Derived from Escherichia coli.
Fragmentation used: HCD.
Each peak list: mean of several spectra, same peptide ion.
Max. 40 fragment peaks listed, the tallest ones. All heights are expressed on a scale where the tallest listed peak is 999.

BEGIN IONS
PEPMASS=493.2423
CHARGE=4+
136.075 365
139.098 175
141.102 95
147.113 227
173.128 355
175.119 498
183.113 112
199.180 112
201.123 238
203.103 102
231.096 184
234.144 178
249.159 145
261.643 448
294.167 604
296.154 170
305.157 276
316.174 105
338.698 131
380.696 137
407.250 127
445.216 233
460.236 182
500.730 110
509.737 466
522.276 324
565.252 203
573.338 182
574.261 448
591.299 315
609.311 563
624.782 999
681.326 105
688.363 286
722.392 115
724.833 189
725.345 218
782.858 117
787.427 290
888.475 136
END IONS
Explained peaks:
| m/z | ion |
|---|---|
| 173.128 | internal SL-CO |
| 175.119 | y1 |
| 183.113 | internal SL-H2O |
| 201.123 | internal SL |
| 203.103 | internal TE-CO |
| 231.096 | internal TE |
| 261.643 | b4^2 |
| 294.167 | b2 |
| 296.154 | b5-H2O^2 |
| 305.157 | b5^2 |
| 316.174 | y4^2 |
| 380.696 | y5^2 |
| 407.250 | b3 |
| 445.216 | y6^2 |
| 500.730 | y7-H2O^2 |
| 509.737 | y7^2 |
| 522.276 | b4 |
| 565.252 | y8-H2O^2 |
| 574.261 | y8^2 |
| 591.299 | b5-H2O |
| 609.311 | b5 |
| 624.782 | y9^2 |
| 681.326 | y10^2 |
| 722.392 | b6 |
| 724.833 | y11^2 |
| 725.345 | y11^2 isotope |
Rank 1: RHIDSLTEEEENWRR
Confidence in the match: high, 99%
PTMs: none | Elemental formula: C82H128N28O29 | Matched intensity: 74% | Backbone bonds with an ion: 11 of 14 | From protein: Probable phosphoglycerate mutase GpmB (gpmB, P0A7A2) | Protein positions: 91-105